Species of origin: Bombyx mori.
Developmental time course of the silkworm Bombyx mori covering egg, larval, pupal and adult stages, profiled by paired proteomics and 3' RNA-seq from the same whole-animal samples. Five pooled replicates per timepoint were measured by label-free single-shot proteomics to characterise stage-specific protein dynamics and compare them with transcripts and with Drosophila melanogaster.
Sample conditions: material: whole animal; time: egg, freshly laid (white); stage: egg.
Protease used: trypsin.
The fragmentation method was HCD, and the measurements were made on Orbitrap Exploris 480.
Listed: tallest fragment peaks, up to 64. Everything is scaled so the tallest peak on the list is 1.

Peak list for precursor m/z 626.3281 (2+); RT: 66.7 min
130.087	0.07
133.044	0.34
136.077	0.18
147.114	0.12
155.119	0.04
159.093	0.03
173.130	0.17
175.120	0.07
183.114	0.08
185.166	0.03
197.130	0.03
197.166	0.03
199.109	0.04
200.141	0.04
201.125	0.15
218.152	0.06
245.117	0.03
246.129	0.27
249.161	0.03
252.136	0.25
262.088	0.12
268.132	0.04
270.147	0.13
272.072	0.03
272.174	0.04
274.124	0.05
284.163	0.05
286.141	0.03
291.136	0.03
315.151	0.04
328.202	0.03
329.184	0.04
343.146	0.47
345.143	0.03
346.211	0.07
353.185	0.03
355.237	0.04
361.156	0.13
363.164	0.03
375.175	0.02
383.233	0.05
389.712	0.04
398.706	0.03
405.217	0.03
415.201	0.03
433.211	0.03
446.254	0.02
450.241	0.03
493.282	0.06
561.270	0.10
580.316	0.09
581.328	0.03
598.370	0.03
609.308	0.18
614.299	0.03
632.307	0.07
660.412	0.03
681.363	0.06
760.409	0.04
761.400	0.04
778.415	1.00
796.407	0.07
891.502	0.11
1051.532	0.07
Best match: VTC(cam)IPTSFQAK
Probability correct: 99%
Modifications: carbamidomethylation on C3
Elemental formula: C55H90N14O17S
Backbone bonds with an ion: 9 of 10
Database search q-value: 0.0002
Protein: ribose-5-phosphate isomerase (110384695, A0A8R2AI06)
Protein's organism: Bombyx mori
Residues the ladder does not order: V1-T2
Interpreted peaks: 778.42 is y7, 343.15 is b3-H2O, 133.04 is imm C(cam), 246.13 is int C(cam)I-CO, 173.13 is a2, 201.13 is b2, 361.16 is b3, 262.09 is int TC(cam), 147.11 is y1, 891.50 is y8, 561.27 is int PTSFQ, 580.32 is y5, 183.11 is b2-H2O, 346.21 is y3, 130.09 is y1-NH3, 632.31 is int PTSFQA, 1051.53 is y9, 681.36 is y6, 218.15 is y2, 493.28 is y4, 274.12 is int C(cam)I, 329.18 is y3-NH3, 268.13 is int PTS-H2O, 760.41 is y7-H2O, 200.14 is y2-H2O, 389.71 is y7^2, 199.11 is int PT, 286.14 is int PTS, 328.20 is y3-H2O, 433.21 is int PTSF, 375.18 is int TC(cam)I, 446.25 is y8^2